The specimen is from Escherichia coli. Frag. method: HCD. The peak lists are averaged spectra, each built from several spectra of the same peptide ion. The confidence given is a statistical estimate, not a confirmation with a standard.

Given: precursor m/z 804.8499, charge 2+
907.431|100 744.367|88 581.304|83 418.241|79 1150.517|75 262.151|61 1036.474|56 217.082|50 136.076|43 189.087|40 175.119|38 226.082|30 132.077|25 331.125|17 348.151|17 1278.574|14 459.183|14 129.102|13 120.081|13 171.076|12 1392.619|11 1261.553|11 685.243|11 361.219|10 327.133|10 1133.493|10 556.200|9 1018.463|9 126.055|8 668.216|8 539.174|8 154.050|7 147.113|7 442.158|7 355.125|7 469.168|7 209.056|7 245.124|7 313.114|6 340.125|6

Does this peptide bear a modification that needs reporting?
No reportable modification.

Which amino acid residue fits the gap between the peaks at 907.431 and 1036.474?
Gap 129.043: glutamate (E), residue mass 129.043.

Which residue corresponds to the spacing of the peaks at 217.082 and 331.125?
It works out to 114.043, which fits asparagine (N) (residue mass 114.043).

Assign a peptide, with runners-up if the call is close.
SENQNEYYYGVSR (0.99)

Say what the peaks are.
| m/z | ion |
|---|---|
| 907.431 | y_7 |
| 744.367 | y_6 |
| 581.304 | y_5 |
| 418.241 | y_4 |
| 1150.517 | y_9 |
| 262.151 | y_2 |
| 1036.474 | y_8 |
| 217.082 | b_2 |
| 136.076 | imm. Y |
| 189.087 | a_2 |
| 175.119 | y_1 |
| 331.125 | b_3 |
| 1278.574 | y_10 |
| 459.183 | b_4 |
| 1392.619 | y_11 |
| 1261.553 | y_10-NH3 |
| 685.243 | b_6-NH3 |
| 361.219 | y_3 |
| 327.133 | int. YY |
| 1133.493 | y_9-NH3 |
| 556.200 | b_5-NH3 |
| 1018.463 | y_8-H2O |
| 442.158 | b_4-NH3 |
| 245.124 | y_2-NH3 |
| 313.114 | b_3-H2O |

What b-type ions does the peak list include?
b2, b3 and b4.

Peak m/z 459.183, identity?
The peak at m/z 459.183 belongs to b_4, i.e. the first 4 residues (SENQ), charge 1+.